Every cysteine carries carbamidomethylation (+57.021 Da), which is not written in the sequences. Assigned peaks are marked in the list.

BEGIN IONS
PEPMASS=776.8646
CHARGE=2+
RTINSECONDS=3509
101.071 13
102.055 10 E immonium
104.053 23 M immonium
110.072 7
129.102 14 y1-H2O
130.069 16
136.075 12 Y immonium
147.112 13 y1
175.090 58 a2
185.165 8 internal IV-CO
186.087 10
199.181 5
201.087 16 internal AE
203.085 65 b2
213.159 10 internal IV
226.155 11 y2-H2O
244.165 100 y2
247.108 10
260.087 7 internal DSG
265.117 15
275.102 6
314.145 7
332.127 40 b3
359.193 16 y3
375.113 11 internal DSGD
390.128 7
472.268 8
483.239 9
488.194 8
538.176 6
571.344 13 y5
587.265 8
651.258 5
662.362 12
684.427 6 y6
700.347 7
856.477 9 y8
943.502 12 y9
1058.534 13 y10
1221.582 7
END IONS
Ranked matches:
  MAEYDSGDIVIDPK (confidence 99%)
Molecular formula: C67H105N15O25S | Theoretical neutral mass: 1551.7127 Da | Precursor error: +1.3 ppm | Explained intensity: 74% | Cleavages seen: 10 of 13 | Residues the ladder does not order: M1-A2, G7-D8, V10-I11

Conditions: For digestion, trypsin was used. Measured on Q Exactive HF (HCD).